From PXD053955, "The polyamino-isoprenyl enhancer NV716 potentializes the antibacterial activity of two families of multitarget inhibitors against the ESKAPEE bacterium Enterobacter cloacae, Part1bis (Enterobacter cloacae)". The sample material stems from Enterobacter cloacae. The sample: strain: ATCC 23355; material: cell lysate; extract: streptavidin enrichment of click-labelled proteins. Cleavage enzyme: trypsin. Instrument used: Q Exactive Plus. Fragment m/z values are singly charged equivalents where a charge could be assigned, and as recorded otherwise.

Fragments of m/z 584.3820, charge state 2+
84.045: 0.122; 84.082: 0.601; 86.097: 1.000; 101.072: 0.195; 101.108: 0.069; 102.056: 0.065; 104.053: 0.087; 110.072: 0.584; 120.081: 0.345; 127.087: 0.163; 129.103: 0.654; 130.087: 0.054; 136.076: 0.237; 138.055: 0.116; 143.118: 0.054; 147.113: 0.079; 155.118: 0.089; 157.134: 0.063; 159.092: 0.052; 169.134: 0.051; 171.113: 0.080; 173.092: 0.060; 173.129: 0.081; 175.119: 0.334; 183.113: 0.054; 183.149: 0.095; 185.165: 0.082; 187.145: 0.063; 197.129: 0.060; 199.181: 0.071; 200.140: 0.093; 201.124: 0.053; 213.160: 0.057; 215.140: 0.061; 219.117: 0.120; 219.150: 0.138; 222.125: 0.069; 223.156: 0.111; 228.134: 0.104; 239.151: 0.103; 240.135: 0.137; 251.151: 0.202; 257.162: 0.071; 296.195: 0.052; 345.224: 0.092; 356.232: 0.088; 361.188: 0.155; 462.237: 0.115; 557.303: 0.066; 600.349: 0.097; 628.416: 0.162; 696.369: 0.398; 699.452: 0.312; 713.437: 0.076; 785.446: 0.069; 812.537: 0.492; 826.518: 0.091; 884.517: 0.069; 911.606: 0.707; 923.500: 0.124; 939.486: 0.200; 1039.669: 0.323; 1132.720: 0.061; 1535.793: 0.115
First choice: KQVLAAIGLVR (confidence 0.99)
Chemical formula: C53H98N16O13 | Mass error: -0.4 ppm | Share of listed intensity explained: 43% | Bonds covered: 6 of 10 | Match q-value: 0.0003 | Measured neutral mass: 1166.749 Da | Order not fixed by the main ion series: A6-V10
Assignments: {"imm(Q-NH3)": 84.045, "imm(K-NH3)": 84.082, "imm(L/I)": 86.097, "imm(Q)": 101.072, "a1": 101.108, "y1": 175.119, "b2-H2O": 239.151, "b2-NH3": 240.135, "b2": 257.162, "b3": 356.232, "y6": 628.416, "y7": 699.452, "y8": 812.537, "y9": 911.606, "y10": 1039.669}